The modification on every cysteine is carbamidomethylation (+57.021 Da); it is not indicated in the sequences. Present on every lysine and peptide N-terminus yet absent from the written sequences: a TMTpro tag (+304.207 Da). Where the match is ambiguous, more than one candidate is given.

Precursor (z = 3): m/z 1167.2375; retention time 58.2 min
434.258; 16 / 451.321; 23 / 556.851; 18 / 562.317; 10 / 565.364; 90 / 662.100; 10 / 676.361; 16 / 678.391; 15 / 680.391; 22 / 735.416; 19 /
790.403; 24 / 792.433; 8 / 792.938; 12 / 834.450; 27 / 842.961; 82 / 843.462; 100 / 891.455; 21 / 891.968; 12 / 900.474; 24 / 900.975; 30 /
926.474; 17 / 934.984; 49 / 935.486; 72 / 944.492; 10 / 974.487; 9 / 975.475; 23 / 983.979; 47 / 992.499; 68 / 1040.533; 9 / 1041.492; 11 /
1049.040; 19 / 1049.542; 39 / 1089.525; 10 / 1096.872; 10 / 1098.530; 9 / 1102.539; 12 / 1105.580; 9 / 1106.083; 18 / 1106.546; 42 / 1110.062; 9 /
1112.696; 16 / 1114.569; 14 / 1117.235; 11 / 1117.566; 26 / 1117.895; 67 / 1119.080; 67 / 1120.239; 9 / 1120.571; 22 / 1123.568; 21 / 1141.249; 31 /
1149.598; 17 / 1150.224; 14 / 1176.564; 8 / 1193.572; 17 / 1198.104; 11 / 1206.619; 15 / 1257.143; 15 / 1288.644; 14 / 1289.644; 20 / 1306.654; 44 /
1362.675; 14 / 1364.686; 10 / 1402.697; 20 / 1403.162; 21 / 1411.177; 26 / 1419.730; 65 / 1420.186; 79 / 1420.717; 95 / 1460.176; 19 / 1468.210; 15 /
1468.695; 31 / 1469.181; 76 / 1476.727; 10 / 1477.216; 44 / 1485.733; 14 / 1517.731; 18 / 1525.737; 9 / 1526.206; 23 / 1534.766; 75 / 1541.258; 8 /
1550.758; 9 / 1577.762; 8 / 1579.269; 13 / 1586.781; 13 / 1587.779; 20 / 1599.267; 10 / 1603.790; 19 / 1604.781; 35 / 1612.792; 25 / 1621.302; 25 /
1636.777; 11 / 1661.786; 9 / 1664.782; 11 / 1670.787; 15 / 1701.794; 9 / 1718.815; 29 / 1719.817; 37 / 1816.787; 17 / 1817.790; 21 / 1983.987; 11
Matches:
1. EQNNTTNSLIDSDT[Phospho]NNNEKNNK (toss-up, 55%)
2. EQNNTTNSLIDS[Phospho]DTNNNEKNNK (toss-up, 45%)
The site of the modification is ambiguous.
Taxon: Plasmodium falciparum | Observed mass: 3498.691 Da
Fragment matches (first sequence): 434.258 = b1 | 451.321 = y1 | 562.317 = b2 | 565.364 = y2 | 676.361 = b3 | 790.403 = b4 | 891.455 = b5 | 974.487 = b6-H2O | 975.475 = b6-NH3 | 992.499 = b6 | 1089.525 = b7-NH3 | 1106.546 = b7 | 1193.572 = b8 | 1288.644 = b9-H2O | 1289.644 = b9-NH3 | 1306.654 = b9 | 1411.177 = b19^2+ | 1419.730 = b10 | 1420.717 = y20-H3PO4^2+ | 1517.731 = b11-NH3 | 1534.766 = b11 | 1603.790 = b12-H2O | 1604.781 = b12-NH3 | 1718.815 = b13-H2O | 1719.817 = b13-NH3

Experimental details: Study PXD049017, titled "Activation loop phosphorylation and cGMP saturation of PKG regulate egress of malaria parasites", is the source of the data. Organism(s): Plasmodium falciparum 3D7. Sample conditions: strain: 3D7; material: schizonts; treatment: compound 2 for 2 h then washout for 15 min; extract: phosphopeptides (SMOAC TiO2 and Fe-NTA), high pH reversed-phase fraction; tmt mix: PKG-GFP control, pkg T695A and pkg T695E lines (rapamycin treated), 3 biological x 2 technical replicates; fraction: 4. Digested with trypsin. Acquisition details: instrument Orbitrap Eclipse, fragmentation CID.